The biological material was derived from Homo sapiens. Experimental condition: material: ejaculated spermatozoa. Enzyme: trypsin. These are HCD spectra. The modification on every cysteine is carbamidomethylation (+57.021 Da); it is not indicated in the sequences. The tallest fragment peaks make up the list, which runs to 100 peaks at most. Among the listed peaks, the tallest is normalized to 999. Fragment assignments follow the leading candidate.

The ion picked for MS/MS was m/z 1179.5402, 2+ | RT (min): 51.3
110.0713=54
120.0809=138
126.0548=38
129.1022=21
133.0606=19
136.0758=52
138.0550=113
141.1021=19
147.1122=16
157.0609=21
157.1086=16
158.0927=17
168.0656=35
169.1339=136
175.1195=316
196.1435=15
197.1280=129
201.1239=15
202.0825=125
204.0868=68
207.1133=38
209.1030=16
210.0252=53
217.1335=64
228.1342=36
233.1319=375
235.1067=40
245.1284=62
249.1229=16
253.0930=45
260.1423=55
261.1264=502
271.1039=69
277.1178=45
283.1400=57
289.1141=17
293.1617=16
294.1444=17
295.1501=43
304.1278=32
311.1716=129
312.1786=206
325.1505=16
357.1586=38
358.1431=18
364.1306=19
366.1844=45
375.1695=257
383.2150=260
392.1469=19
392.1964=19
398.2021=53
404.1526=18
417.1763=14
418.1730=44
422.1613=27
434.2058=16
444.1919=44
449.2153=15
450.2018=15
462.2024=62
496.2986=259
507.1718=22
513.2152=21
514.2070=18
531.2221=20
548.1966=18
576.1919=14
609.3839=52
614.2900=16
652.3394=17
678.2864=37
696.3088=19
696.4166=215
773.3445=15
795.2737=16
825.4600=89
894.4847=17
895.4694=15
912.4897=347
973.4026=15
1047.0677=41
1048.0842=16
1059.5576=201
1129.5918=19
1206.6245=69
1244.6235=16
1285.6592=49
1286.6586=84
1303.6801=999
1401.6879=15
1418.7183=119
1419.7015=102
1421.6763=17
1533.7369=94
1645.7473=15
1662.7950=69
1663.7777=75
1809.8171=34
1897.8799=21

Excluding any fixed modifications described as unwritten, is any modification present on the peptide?
Yes. Mods: oxidation on M1.

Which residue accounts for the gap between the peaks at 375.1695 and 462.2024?
The match is serine (S): gap 87.0329, residue mass 87.0320.

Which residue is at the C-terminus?
Arginine (R)

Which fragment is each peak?
175.1195 y1, 312.1786 y2, 383.2150 y3, 496.2986 y4, 609.3839 y5, 696.4166 y6, 825.4600 y7, 912.4897 y8, 1059.5576 y9, 1206.6245 y10, 1303.6801 y11, 652.3394 y11++, 1418.7183 y12, 1533.7369 y13, 1662.7950 y14, 261.1264 b2, 375.1695 b3, 462.2024 b4, 696.3088 b6, 157.1086 y1-H2O, 158.0927 y1-NH3, 295.1501 y2-NH3, 366.1844 y3-NH3, 894.4847 y8-H2O, 895.4694 y8-NH3, 1285.6592 y11-H2O, 1286.6586 y11-NH3, 1401.6879 y12-NH3, 1645.7473 y14-NH3, 197.1280 b2-CH4SO, 311.1716 b3-CH4SO, 357.1586 b3-H2O, 358.1431 b3-NH3, 398.2021 b4-CH4SO, 444.1919 b4-H2O, 531.2221 b5-H2O, 678.2864 b6-H2O, 233.1319 a2, 434.2058 a4, 201.1239 SI internal, 202.0825 NS internal, 207.1133 SF-CO internal, 209.1030 AH internal, 217.1335 PF-CO internal, 228.1342 LN internal, 235.1067 SF internal, 245.1284 PF internal, 249.1229 FE-CO internal, 271.1039 NSS-H2O internal, 277.1178 FE internal, 289.1141 NSS internal, 392.1469 FED internal, 392.1964 PFF internal, 507.1718 FEDD internal, 110.0713 immonium H, 120.0809 immonium F

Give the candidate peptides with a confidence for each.
* M(+15.99)LNSSFEDDPFFSESILAHR (99%)

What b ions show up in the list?
b2, b3, b4 and b6.

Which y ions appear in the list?
y1, y2, y3, y4, y5, y6, y7, y8, y9, y10, y11, y12, y13 and y14.

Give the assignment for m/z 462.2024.
The signal at m/z 462.2024 is annotated b4: the first 4 residues (MLNS), charge 1+.